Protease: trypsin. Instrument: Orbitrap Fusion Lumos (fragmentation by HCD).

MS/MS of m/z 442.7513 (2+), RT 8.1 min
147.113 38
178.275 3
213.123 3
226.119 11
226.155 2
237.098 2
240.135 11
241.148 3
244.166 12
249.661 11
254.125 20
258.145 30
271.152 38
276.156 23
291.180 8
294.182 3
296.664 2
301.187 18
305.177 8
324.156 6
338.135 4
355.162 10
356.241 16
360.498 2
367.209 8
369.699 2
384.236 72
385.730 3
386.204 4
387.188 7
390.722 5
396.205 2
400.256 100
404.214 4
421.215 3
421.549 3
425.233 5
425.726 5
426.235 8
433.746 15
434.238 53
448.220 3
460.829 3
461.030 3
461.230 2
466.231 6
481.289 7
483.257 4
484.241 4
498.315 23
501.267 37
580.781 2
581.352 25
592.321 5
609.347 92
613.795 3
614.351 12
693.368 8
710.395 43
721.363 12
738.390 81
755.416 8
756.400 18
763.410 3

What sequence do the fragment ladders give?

The precursor appears at m/z 442.7513 with charge 2+; its neutral mass is 883.488 Da.

y ladder, starting at 19.018 for water plus a proton, read from the C-terminus:
y1 147.113: +128.095 = K
y2 276.156: +129.043 = E
y3 404.214: +128.058 = Q
y4 501.267: +97.053 = P
y5 614.351: +113.084 = L/I
Last y -> MH+ (whole peptide): 270.14 = a gap that fits N + R (order open)

Reading from the N-terminal end, the b series starts at a proton (1.007):
b2 271.152: +270.145 = a gap that fits N + R (order open)
b3 384.236: +113.084 = L/I
b4 481.289: +97.053 = P
b5 609.347: +128.058 = Q
b6 738.390: +129.043 = E
Last b ion to whole peptide (MH+, less water): 128.09 = K

What the steps support is <270.145>LPQEK; they leave the rest open. Read L as L or I.

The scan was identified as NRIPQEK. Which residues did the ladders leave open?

270.145 = NR (calculated 270.144)
The peptide's calculated mass is 883.488 Da.

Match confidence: 99%
Assignments:
147.113,y1
226.119,int PQ
241.148,b4 2+
254.125,b2-NH3
258.145,y2-H2O
271.152,b2
276.156,y2
296.664,b5-NH3 2+
305.177,b5 2+
355.162,int PQE
356.241,a3
367.209,b3-NH3
369.699,b6 2+
384.236,b3
385.730,y6 2+
386.204,y3-H2O
387.188,y3-NH3
404.214,y3
433.746,precursor-H2O 2+
434.238,precursor-NH3 2+
481.289,b4
483.257,y4-H2O
484.241,y4-NH3
501.267,y4
581.352,a5
592.321,b5-NH3
609.347,b5
614.351,y5
710.395,a6
721.363,b6-NH3
738.390,b6